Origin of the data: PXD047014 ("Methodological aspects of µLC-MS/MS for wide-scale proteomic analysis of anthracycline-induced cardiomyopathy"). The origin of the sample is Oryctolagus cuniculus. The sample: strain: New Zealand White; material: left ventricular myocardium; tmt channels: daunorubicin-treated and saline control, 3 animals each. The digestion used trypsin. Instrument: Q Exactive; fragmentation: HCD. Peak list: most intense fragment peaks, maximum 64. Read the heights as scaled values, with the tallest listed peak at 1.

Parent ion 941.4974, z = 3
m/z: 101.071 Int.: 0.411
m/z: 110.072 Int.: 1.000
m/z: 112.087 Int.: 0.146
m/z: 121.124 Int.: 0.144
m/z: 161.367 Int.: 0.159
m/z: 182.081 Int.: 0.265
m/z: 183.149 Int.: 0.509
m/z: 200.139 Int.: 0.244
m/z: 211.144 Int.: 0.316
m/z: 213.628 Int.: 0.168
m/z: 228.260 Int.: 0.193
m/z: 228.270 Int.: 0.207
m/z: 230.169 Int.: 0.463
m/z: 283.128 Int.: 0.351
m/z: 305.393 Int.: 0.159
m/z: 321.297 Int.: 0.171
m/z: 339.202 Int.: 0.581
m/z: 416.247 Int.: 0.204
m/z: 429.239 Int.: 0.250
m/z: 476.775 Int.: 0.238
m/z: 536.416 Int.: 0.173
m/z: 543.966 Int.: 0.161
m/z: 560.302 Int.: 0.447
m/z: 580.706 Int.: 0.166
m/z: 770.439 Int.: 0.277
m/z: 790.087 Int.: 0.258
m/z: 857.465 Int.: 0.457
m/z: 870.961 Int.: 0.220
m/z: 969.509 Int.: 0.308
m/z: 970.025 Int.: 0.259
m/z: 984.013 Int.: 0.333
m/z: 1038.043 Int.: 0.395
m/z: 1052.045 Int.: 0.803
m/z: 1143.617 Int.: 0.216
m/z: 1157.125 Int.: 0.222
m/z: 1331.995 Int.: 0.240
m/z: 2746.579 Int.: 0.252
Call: [TMT6plex]-WSGPLSLQEVEERPQHPLQVTY
Assignment confidence: high
Competing matches: none
Modifications: a TMT 6/10/11-plex tag on the N-terminus; Formula: C125[13C]4H197N32[15N]O38; Precursor mass error: +3.6 ppm; Intensity explained: 49%; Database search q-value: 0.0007; Protein match: Phosphatidylethanolamine-binding protein 1 (PEBP1, Q8MK67); Termini: one end was not made by the enzyme; Order taken from the database: S2-G3, P4-L5, L7-R13, P14-H16, P17-V20
Fragment ions: y1 182.08 | y2 283.13 | b1 416.25 | b3 560.30 | b5 770.44 | b6 857.47 | b13^2 870.96 | b16^2 1052.05 | int PLQ 339.20 | immonium Q 101.07 | immonium H 110.07 | immonium R-NH3 112.09 | cleaved tag 230.17